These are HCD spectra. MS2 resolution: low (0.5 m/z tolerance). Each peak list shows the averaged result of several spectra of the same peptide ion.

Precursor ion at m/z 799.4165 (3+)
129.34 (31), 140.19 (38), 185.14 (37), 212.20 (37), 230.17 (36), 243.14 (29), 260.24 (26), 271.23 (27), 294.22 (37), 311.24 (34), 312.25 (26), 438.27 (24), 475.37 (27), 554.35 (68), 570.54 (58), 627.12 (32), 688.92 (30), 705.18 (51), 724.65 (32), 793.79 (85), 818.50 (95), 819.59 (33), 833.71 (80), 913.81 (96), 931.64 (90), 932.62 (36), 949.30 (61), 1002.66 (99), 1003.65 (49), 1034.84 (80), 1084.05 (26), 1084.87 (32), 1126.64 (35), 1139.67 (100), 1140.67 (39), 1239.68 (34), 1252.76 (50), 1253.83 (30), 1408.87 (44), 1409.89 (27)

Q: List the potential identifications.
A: QTVGNAC[+57.0215]GTVGVIHAIGNATSQIK (99%)

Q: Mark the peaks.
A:
1139.67 y11
1002.66 y10
913.81 y18 2+
818.50 y8
931.64 y9
793.79 parent-H2O 3+
1034.84 y21 2+
833.71 y17 2+
554.35 b6-NH3
949.30 y19 2+
570.54 y11 2+
705.18 y14 2+
1252.76 y12
1003.65 y10 13C
1408.87 y14
1140.67 y11 13C
212.20 b2-H2O
230.17 b2
932.62 y9 13C
311.24 b3-H2O
819.59 y8 13C
627.12 y12 2+
1253.83 y12 13C
688.92 b14-H2O 2+
243.14 y2-NH3
1409.89 y14 13C
475.37 y4
1084.05 y22 2+
260.24 y2

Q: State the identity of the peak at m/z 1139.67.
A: The annotation at m/z 1139.67 is y11, which stands for the last 11 residues (HAIGNATSQIK), charge 1+.